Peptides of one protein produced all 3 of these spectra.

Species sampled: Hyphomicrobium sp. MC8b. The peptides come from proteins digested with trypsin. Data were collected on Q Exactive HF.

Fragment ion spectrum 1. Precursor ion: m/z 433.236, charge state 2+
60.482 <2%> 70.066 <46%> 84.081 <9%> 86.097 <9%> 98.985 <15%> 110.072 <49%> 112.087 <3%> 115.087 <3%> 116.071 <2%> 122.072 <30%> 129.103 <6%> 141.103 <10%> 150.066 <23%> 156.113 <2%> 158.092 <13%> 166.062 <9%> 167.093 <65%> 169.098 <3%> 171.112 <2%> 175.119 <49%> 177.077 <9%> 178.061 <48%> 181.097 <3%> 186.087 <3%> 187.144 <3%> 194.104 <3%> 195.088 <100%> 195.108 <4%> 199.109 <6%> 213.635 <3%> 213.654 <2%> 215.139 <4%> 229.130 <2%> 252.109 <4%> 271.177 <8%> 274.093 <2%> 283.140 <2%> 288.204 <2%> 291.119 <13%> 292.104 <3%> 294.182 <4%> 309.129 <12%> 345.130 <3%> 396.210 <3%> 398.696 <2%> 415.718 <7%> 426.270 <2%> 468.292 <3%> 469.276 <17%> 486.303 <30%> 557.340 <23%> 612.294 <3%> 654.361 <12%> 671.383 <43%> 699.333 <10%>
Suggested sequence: GHNAPTLR
ID confidence: very strong
Alternative assignments: none
Explained peaks:
ion	m/z
immonium P	70.07
immonium L/I	86.10
immonium H	110.07
immonium R-NH3	112.09
internal-AP-CO	141.10
y1-NH3	158.09
a2	167.09
internal-AP	169.10
internal-PT-CO	171.11
y1	175.12
b2-H2O	177.08
internal-PT-H2O	181.10
internal-NA	186.09
internal-TL-CO	187.14
b2	195.09
internal-PT	199.11
internal-TL	215.14
internal-HN	252.11
y2-NH3	271.18
internal-NAP	283.14
y2	288.20
b3-H2O	291.12
b3-NH3	292.10
b3	309.13
y7-NH3 2+	396.21
y4-H2O	468.29
y4-NH3	469.28
y4	486.30
y5	557.34
y6-NH3	654.36
y6	671.38

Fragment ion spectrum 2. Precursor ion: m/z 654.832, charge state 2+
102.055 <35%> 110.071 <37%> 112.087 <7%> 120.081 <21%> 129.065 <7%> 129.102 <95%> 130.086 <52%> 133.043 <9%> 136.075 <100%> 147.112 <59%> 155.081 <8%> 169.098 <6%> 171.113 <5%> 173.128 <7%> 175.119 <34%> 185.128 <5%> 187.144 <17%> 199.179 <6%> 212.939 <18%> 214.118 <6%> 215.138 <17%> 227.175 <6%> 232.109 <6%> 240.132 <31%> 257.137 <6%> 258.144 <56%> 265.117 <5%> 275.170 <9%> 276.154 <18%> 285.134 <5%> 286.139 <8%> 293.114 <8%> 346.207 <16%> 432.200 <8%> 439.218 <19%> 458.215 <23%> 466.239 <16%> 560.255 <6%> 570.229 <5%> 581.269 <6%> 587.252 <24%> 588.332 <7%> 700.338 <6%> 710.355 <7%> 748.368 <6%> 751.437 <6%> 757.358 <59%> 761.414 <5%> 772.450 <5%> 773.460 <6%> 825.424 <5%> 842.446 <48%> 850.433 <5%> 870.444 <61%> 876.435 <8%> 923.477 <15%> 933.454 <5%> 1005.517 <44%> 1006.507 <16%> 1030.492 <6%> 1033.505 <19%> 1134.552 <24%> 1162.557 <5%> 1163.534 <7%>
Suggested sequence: RWDEIGLYEK
ID confidence: very strong
Alternative assignments: none
Explained peaks:
ion	m/z
immonium E	102.06
immonium R-NH3	112.09
y1-H2O	129.10
y1-NH3	130.09
immonium Y	136.08
y1	147.11
internal-IG	171.11
y2-H2O	258.14
internal-YE-CO	265.12
y2	276.15
internal-YE	293.11
y3	439.22
b3	458.22
b4-NH3	570.23
b4	587.25
b5	700.34
b6	757.36
a7	842.45
b7	870.44
a8	1005.52
b8	1033.51
y9-H2O	1134.55
b9	1162.56

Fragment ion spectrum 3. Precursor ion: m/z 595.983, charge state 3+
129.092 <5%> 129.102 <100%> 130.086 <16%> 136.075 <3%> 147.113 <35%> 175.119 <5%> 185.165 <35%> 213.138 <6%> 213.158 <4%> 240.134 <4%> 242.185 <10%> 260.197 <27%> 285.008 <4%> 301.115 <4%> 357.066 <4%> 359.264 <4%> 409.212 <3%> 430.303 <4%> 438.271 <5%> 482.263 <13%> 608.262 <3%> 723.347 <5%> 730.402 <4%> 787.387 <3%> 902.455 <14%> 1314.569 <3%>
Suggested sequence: VLKENGDKGDANDAVIK
ID confidence: very strong
Alternative assignments: none
Explained peaks:
ion	m/z
y1-H2O	129.10
y1-NH3	130.09
y1	147.11
a2	185.17
b2	213.16
y2-H2O	242.19
y2	260.20
internal-ENG	301.12
y3	359.26
y4	430.30
y14 2+	723.35
y7	730.40
y15 2+	787.39
y9	902.46

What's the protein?
Isoleucine--tRNA ligase (ileS, A0A1I7NLR8, Hyphomicrobium facile).

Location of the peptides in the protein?
RWDEIGLYEK (53-62), VLKENGDKGDANDAVIK (438-454), GHNAPTLR (516-523).

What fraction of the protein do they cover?
Of 1048 residues, they cover 35 (3%).